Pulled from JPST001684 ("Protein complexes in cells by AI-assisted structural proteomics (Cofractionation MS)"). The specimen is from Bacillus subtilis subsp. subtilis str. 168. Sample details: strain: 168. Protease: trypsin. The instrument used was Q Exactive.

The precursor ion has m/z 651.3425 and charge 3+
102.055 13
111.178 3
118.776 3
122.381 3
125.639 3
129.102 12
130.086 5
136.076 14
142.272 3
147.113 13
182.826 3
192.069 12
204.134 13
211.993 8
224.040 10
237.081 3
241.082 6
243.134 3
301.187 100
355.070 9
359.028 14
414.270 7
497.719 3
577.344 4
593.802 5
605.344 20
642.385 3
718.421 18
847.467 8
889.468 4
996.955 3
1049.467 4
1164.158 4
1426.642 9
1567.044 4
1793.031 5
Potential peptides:
1) RYLTALEEGNYDIIPGK (confidence 99%)
Formula: C88H138N22O28
Explained intensity: 67%
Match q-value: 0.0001
Stretches of unproven order: R1-A5, E8-Y11, D12-I13
Peak annotations:
102.055 E immonium
129.102 y(1)-18
130.086 y(1)-17
136.076 Y immonium
147.113 y(1)
204.134 y(2)
243.134 int(LE)
301.187 y(3)
414.270 y(4)
577.344 a(5)
605.344 b(5)
642.385 y(6)
718.421 b(6)
847.467 b(7)
889.468 y(16)-18^2